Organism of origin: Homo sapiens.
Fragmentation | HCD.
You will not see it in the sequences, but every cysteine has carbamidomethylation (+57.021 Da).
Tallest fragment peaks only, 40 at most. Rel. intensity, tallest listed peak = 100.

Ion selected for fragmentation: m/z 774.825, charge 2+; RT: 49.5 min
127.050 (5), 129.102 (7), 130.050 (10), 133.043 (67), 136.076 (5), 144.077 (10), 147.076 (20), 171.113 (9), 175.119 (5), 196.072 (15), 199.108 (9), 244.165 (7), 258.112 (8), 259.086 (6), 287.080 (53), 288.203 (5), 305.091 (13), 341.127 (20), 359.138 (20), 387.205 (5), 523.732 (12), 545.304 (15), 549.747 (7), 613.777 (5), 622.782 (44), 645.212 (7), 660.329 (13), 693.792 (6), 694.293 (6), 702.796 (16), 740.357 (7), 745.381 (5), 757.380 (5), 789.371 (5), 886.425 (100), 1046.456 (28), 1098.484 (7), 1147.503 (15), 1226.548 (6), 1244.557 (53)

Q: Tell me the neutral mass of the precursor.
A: 1547.635 Da. Working: subtract the proton mass 1.00728 from the m/z, then multiply by 2.

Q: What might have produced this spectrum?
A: GSCPTCPEDRLEQ
Assignment confidence: confident

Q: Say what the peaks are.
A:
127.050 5 b2-H2O
129.102 7 ?
130.050 10 y1-NH3
133.043 67 imm. C(cam)
136.076 5 ?
144.077 10 ?
147.076 20 y1
171.113 9 PT-CO internal
175.119 5 ?
196.072 15 ?
199.108 9 PT internal
244.165 7 ?
258.112 8 ?
259.086 6 ?
287.080 53 b3-H2O
288.203 5 ?
305.091 13 b3
341.127 20 CPT-H2O internal
359.138 20 CPT internal
387.205 5 ?
523.732 12 y8^2
545.304 15 y4
549.747 7 ?
613.777 5 y10-H2O^2
622.782 44 y10^2
645.212 7 b6-H2O
660.329 13 y5
693.792 6 y11-H2O^2
694.293 6 y11-H2O^2 M+1
702.796 16 y11^2
740.357 7 PEDRLE internal
745.381 5 ?
757.380 5 ?
789.371 5 y6
886.425 100 y7
1046.456 28 y8
1098.484 7 ?
1147.503 15 y9
1226.548 6 y10-H2O
1244.557 53 y10

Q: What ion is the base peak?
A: The peak at m/z 886.425 comes from y7, that is, the last 7 residues (PEDRLEQ), charge 1+.

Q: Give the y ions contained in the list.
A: y1, y4, y5, y6, y7, y8, y9, y10 and y11.